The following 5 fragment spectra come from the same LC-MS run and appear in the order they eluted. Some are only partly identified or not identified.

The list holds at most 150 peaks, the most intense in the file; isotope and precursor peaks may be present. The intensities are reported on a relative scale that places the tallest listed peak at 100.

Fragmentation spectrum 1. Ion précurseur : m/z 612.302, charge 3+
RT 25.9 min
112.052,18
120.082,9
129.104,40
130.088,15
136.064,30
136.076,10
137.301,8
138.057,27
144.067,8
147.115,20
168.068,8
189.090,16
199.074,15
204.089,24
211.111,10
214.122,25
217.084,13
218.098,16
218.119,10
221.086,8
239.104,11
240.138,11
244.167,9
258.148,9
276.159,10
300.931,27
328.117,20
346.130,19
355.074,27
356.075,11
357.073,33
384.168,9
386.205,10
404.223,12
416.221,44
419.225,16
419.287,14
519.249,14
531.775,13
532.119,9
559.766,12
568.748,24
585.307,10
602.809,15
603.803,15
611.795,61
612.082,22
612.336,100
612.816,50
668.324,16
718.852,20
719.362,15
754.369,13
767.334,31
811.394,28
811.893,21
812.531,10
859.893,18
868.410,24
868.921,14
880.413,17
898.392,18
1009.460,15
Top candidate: VNNATTEEKESLN[+0.9840]QEK, probability 98%
Calculated monoisotopic mass: 1833.8592 Da
Observed mass: 1833.884 Da
Fragment ions:
129.104	y1-H2O+
130.088	y1-NH3+
147.115	y1+
214.122	b2+
258.148	y2-H2O+
276.159	y2+
386.205	y3-H2O+
404.223	y3+
519.249	y4+
668.324	y11++
718.852	y12++
754.369	y13++
811.394	y14++
811.893	y14++ 13C
859.893	y15-NH3++
868.410	y15++

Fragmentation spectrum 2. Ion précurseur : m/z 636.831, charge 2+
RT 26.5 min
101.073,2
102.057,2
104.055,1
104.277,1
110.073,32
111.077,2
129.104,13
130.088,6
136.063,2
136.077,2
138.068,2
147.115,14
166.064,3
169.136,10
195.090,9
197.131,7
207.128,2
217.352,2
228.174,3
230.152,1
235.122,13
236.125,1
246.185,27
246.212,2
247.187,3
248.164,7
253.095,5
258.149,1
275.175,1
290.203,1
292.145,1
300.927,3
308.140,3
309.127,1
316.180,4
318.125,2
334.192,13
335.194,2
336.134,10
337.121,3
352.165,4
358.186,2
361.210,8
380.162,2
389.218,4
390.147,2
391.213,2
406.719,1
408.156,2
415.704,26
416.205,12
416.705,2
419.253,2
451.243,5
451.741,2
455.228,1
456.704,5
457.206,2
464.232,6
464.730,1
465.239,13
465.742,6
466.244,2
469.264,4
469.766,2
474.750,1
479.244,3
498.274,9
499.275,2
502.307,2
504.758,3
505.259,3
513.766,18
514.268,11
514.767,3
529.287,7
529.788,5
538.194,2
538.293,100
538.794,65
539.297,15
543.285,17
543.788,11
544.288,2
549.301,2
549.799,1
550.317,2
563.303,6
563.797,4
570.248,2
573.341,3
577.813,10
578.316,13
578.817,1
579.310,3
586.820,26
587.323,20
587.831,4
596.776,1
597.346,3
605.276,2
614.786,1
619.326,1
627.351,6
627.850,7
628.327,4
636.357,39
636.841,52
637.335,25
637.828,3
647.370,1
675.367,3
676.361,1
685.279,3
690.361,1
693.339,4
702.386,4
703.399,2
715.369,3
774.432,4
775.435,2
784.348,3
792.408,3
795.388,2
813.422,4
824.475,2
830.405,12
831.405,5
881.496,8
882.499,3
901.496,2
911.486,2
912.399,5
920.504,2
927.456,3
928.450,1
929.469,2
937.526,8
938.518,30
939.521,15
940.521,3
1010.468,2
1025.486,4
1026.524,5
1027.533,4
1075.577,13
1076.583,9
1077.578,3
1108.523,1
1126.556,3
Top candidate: [-18.0106]-ESHPHDVQITK, probability 70%
Observed mass: 1271.647 Da
Fragment ions:
101.073	Q immonium
102.057	E immonium
110.073	H immonium
111.077	H immonium 13C
129.104	y1-H2O+
130.088	y1-NH3+
147.115	y1+
230.152	y2-H2O+
248.164	y2+
308.140	a3+
318.125	b3-H2O+
336.134	b3+
456.704	b8++
457.206	b8++ 13C
469.264	y8++
469.766	y8++ 13C
529.287	y9-NH3++
529.788	y9-NH3++ 13C
570.248	b5+
685.279	b6+
703.399	y6+
784.348	b7+
912.399	b8+
920.504	y8-NH3+
937.526	y8+
1025.486	b9+
1108.523	b10-H2O+
1126.556	b10+

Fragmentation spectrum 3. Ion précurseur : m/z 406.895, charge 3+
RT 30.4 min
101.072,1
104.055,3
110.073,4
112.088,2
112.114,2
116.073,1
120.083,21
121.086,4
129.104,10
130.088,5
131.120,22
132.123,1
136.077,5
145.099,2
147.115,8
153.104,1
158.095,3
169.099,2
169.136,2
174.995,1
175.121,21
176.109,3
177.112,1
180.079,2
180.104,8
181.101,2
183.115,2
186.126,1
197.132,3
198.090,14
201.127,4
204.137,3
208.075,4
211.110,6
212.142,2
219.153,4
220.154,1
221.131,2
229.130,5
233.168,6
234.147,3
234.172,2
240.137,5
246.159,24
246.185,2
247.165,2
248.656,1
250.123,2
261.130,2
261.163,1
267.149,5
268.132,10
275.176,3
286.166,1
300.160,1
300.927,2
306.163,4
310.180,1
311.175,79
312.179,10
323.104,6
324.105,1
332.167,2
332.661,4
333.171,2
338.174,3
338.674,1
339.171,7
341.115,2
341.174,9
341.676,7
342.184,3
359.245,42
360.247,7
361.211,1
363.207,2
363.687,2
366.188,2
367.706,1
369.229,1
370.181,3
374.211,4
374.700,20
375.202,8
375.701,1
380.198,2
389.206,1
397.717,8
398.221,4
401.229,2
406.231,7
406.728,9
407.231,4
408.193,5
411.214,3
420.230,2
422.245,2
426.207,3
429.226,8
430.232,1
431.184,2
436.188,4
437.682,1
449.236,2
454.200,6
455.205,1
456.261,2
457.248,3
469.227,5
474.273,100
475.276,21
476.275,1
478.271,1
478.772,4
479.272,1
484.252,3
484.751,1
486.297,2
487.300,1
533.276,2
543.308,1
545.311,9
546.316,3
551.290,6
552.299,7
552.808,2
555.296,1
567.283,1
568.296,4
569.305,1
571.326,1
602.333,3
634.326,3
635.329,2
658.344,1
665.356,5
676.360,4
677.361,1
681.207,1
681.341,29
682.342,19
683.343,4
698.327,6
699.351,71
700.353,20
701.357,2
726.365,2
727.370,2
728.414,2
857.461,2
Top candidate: RGQSIDTVDVK isolated at M+1, probability 80%
Observed mass: 1217.663 Da (M+1 peak)
Fragment ions:
101.072	Q immonium
112.088	R-NH3 immonium
129.104	y1-H2O+
130.088	y1-NH3+
147.115	y1+
246.185	y2+
361.211	y3+
401.229	a4+
411.214	b4-H2O+
420.230	b8-H2O++
429.226	b4+
430.232	b4+ 13C
658.344	y6-H2O+
676.360	y6+
677.361	y6+ 13C
857.461	b8+

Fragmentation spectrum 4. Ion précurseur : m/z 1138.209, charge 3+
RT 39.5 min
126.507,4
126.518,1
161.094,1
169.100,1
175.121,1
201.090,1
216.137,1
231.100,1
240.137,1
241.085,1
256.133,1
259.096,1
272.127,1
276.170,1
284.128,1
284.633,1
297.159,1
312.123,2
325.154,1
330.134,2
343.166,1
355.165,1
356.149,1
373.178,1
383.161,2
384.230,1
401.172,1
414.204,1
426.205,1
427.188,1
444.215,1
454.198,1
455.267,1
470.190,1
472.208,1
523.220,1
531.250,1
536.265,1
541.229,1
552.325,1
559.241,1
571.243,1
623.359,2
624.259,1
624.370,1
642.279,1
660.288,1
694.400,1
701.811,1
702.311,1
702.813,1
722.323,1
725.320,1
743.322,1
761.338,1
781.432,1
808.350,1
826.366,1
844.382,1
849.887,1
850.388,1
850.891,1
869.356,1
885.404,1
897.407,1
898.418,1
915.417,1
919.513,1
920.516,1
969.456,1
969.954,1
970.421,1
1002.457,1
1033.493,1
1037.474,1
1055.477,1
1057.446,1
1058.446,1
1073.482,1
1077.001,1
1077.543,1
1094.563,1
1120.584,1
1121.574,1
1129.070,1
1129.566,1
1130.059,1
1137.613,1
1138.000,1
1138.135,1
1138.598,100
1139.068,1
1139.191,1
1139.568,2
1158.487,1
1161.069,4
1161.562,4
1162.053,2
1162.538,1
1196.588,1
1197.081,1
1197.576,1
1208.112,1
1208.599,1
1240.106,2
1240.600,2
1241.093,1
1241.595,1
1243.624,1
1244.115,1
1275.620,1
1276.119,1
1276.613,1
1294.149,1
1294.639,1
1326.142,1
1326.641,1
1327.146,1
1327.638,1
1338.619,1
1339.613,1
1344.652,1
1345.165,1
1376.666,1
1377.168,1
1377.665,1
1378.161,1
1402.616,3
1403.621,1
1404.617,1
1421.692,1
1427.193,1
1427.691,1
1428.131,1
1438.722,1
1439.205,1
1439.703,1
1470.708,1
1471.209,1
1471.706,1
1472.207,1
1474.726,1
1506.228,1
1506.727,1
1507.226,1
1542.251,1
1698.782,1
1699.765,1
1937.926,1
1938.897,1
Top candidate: EEAAASTTTASAPASKPAAPAQPFTSTM[+15.9949]GEMETR isolated at M+1, probability 98%
Calculated monoisotopic mass: 3410.5606 Da
Observed mass: 3411.605 Da (M+1 peak)
Fragment ions:
169.100	int AP
175.121	y1+
201.090	int EA
216.137	int SK
231.100	a2+
240.137	int APA
241.085	b2-H2O+
256.133	int SAP
259.096	b2+
272.127	int EAA
276.170	y2+
297.159	int PAQ
312.123	b3-H2O+
330.134	b3+
343.166	int EAAA
373.178	a4+
383.161	b4-H2O+
384.230	int PASK
401.172	b4+
444.215	a5+
454.198	b5-H2O+
472.208	b5+
531.250	a6+
541.229	b6-H2O+
552.325	int PASKPA
559.241	b6+
571.243	y10-NH3++
642.279	b7-H2O+
660.288	b7+
701.811	y12++
702.311	y12++ 13C
702.813	y12++ 13C2
722.323	y6+
743.322	b8-H2O+
761.338	b8+
844.382	b9-H2O+
849.887	y15++
850.388	y15++ 13C
850.891	y15++ 13C2
869.356	y7+
885.404	y16++
915.417	b10-H2O+
969.456	y18++
969.954	y18++ 13C
1002.457	b11-H2O+
1033.493	y19++
1057.446	y9+
1058.446	y9+ 13C
1073.482	b12-H2O+
1129.070	y22-CH4SO++
1129.566	y22-CH4SO++ 13C
1130.059	y22-CH4SO++ 13C2
1158.487	y10+
1161.069	y22++
1161.562	y22++ 13C
1162.053	y22++ 13C2
1196.588	y23++
1197.081	y23++ 13C
1197.576	y23++ 13C2
1240.106	y24++
1240.600	y24++ 13C
1241.093	y24++ 13C2
1241.595	y24++ 13C3
1243.624	y25-CH4SO++
1244.115	y25-CH4SO++ 13C
1275.620	y25++
1276.119	y25++ 13C
1276.613	y25++ 13C2
1294.149	y26-CH4SO++
1326.142	y26++
1326.641	y26++ 13C
1327.146	y26++ 13C2
1327.638	y26++ 13C3
1338.619	y12-CH4SO+
1339.613	y12-CH4SO+ 13C
1376.666	y27++
1377.168	y27++ 13C
1377.665	y27++ 13C2
1378.161	y27++ 13C3
1402.616	y12+
1403.621	y12+ 13C
1404.617	y12+ 13C2
1427.193	y28++
1427.691	y28++ 13C
1470.708	y29++
1471.209	y29++ 13C
1471.706	y29++ 13C2
1472.207	y29++ 13C3
1474.726	b16+
1506.228	y30++
1506.727	y30++ 13C
1507.226	y30++ 13C2
1698.782	y15+

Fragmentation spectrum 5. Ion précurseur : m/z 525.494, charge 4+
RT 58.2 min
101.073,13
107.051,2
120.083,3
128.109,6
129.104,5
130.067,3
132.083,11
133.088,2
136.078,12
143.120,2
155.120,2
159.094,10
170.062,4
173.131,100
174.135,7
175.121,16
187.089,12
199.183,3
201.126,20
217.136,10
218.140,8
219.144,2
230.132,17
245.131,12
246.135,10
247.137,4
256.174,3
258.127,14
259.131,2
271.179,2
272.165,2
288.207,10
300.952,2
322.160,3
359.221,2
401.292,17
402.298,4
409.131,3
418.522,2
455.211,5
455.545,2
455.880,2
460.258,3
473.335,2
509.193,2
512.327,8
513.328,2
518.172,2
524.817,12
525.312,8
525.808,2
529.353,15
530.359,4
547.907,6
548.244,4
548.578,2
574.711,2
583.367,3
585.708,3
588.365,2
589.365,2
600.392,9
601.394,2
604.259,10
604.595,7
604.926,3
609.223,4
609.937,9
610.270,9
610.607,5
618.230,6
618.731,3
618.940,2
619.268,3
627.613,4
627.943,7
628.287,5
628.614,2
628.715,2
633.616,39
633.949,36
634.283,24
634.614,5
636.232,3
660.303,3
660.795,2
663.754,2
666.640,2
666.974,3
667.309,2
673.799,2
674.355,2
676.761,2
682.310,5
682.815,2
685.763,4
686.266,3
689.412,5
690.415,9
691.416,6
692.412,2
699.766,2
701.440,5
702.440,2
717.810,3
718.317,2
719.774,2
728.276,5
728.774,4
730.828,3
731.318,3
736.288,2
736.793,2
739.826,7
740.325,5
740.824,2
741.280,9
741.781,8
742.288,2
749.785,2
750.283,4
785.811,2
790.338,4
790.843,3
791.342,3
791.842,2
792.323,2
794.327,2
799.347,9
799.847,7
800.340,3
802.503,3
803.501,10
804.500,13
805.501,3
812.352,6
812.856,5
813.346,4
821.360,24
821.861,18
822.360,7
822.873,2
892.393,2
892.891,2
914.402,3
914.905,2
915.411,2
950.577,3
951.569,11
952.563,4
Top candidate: TVAWYDNEMSYTAQLIR plus a calcium ion in place of two protons (+37.947 Da), site not determined, probability 90%
Observed mass: 2097.947 Da
Fragment ions:
101.073	Q immonium
136.078	Y immonium
159.094	W immonium
173.131	a2+
174.135	a2+ 13C
175.121	y1+
201.126	b2+
230.132	int AW-CO
258.127	int AW
259.131	int AW 13C
271.179	y2-NH3+
272.165	b3+
288.207	y2+
401.292	y3+
402.298	y3+ 13C
512.327	y4-NH3+
513.328	y4-NH3+ 13C
529.353	y4+
530.359	y4+ 13C
583.367	y5-NH3+
600.392	y5+
601.394	y5+ 13C
673.799	y11-NH3++
682.310	y11++
682.815	y11++ 13C
701.440	y6+
702.440	y6+ 13C
730.828	y12-H2O++
731.318	y12-NH3++
739.826	y12++
740.325	y12++ 13C
740.824	y12++ 13C2
812.352	y13-H2O++
812.856	y13-H2O++ 13C
821.360	y13++
821.861	y13++ 13C
822.360	y13++ 13C2
914.402	y14++
914.905	y14++ 13C
915.411	y14++ 13C2

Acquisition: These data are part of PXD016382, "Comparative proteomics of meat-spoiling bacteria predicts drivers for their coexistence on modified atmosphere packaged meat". Sample conditions: material: bacterial cells; medium: meat simulation medium; time: exponential growth phase. Digestion protease: trypsin. Mass spectrometer Q Exactive HF-X, fragmentation HCD.